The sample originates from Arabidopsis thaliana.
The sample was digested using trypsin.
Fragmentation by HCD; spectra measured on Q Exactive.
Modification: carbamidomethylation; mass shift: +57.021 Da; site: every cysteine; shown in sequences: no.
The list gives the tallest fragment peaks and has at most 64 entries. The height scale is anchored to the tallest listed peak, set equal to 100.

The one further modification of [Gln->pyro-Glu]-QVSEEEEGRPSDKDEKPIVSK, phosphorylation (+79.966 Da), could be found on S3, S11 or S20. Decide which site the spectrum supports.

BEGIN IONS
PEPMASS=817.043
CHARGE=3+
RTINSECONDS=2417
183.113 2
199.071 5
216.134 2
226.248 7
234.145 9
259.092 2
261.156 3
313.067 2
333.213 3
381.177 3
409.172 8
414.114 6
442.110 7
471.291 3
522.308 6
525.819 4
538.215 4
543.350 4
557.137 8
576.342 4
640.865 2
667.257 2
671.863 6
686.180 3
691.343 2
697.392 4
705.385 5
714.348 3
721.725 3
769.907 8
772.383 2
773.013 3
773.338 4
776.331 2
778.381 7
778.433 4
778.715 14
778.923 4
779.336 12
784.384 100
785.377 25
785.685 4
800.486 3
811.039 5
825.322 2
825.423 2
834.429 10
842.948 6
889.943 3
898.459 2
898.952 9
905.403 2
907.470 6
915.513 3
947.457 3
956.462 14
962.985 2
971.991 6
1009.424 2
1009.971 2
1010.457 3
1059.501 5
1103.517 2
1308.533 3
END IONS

The position is S3, as in [Gln->pyro-Glu]-QVS[Phospho]EEEEGRPSDKDEKPIVSK. Looking at y12^2 at 671.863, y15^2 at 842.948 and y16^2 at 907.470, the match is with S3, not with S11. Ion evidence (y2 at 234.145, y15^2 at 842.948 and y16^2 at 907.470) fits S3, not S20.

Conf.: 99%
Peak labels: 183.11 -> a2; 216.13 -> y2-H2O; 234.15 -> y2; 259.09 -> int(EE); 333.21 -> y3; 409.17 -> b4-H3PO4; 522.31 -> y9^2; 538.22 -> b5-H3PO4; 543.35 -> y5; 667.26 -> b6-H3PO4; 671.86 -> y12^2; 691.34 -> y18^3; 769.91 -> y14-NH3^2; 776.33 -> b14-H3PO4^2; 778.43 -> y14^2; 784.38 -> prec-H3PO4^3; 800.49 -> y7; 811.04 -> prec-H2O^3; 825.32 -> b14^2; 834.43 -> y15-NH3^2; 842.95 -> y15^2; 898.46 -> y16-H2O^2; 898.95 -> y16-NH3^2; 907.47 -> y16^2; 915.51 -> y8; 962.99 -> y17-H2O^2; 971.99 -> y17^2; 1009.42 -> b9-H3PO4; 1009.97 -> b18-H3PO4^2; 1059.50 -> b19-H3PO4^2; 1308.53 -> b12-H3PO4